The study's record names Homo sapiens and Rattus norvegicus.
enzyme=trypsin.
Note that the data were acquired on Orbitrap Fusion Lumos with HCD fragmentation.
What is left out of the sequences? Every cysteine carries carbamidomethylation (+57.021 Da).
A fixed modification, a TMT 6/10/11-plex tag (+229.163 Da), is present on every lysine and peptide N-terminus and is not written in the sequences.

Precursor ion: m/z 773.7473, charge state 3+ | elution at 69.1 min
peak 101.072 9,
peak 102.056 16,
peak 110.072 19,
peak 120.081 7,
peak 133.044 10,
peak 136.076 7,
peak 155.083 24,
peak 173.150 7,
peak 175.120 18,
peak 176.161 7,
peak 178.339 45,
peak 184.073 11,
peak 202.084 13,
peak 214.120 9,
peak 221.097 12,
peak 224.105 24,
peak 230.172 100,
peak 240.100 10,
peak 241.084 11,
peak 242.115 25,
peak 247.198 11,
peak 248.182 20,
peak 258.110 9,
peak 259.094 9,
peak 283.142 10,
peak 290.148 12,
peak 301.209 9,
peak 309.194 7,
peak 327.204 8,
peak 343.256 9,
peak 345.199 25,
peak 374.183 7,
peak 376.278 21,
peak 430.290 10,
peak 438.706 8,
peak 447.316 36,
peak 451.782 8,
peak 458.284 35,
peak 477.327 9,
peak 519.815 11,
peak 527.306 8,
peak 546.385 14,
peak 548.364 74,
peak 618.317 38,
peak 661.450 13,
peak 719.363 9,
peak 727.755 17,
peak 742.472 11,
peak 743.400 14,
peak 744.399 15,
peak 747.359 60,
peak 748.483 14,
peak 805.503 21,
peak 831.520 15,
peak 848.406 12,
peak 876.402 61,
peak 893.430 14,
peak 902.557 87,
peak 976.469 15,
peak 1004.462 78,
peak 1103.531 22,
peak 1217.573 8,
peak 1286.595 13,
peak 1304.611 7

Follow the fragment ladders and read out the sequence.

The precursor at m/z 773.7473, charge 3+, has a neutral mass of 2318.220 Da.

y series, read from the C-terminus, starting from water plus a proton (19.018):
y2 447.316: +428.298 = a gap that fits A + K(+229.16) (order open)
y3 548.364: +101.048 = T
y4 661.450: +113.086 = L/I
y5 748.483: +87.033 = S
y6 805.503: +57.020 = G
y7 902.557: +97.054 = P
Subtract the last y ion from the whole peptide (MH+): 1416.67 = a gap of unknown composition

The b-ion series, read from the N-terminus, with a start of 1.007 (one proton):
b1 345.199: +344.192 = D with the terminal +229.16
b2 458.284: +113.085 = L/I
b3 618.317: +160.033 = C(+57.02)
b4 747.359: +129.042 = E
b5 876.402: +129.043 = E
b6 1004.462: +128.060 = Q
b7 1103.531: +99.069 = V
b8 1217.573: +114.042 = N
b9 1304.611: +87.038 = S

From b 1304.611, y 902.557 and the neutral mass: 113.07 = L/I

Result: DLCEEQVNSLPGSLT{428.298}, incomplete where a mass is shown. Any L could be I.

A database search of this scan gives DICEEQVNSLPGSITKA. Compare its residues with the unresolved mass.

The gap of 428.298 is K(tmt)A, calculated 428.295.
The whole peptide comes to 2318.219 Da, against 2318.220 measured.

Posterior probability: 0.99
Fragment assignments: y(2) 447.316, y(3) 548.364, y(4) 661.450, y(5) 748.483, y(6) 805.503, y(7) 902.557, y(7)^2+ 451.782, b(1) 345.199, b(2) 458.284, b(3) 618.317, b(4) 747.359, b(5) 876.402, b(6) 1004.462, b(7) 1103.531, b(8) 1217.573, b(9) 1304.611, b(9)-H2O 1286.595, a(2) 430.290, a(4) 719.363, a(5) 848.406, a(6) 976.469, internal PG 155.083, internal NS-H2O 184.073, internal NS 202.084, internal VN 214.120, internal PGS-H2O 224.105, internal EQ-H2O 240.100, internal EE-H2O 241.084, internal PGS 242.115, internal EQ 258.110, internal EE 259.094, Imm-Q 101.072, Imm-E 102.056, Imm-C(cam) 133.044, tag ion 230.172